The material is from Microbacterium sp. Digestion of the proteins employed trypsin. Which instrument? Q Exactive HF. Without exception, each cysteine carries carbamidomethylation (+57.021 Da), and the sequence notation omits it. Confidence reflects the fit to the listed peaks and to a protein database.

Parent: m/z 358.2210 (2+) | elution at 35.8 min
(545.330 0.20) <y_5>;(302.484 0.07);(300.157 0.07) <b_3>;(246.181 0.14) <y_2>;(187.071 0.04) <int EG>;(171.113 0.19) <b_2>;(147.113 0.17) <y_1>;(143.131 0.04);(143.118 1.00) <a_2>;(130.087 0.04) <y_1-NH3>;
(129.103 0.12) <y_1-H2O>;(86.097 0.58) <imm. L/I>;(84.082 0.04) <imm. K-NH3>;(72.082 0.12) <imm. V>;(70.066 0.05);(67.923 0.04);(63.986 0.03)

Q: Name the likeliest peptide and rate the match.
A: GLEGLVK (95%)

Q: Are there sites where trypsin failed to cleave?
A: No missed sites.

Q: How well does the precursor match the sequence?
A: The calculated m/z equals 358.2211; accordingly, the error equals -0.2 ppm.

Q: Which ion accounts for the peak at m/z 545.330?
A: That peak, m/z 545.330, is y_5: the last 5 residues (EGLVK), charge 1+.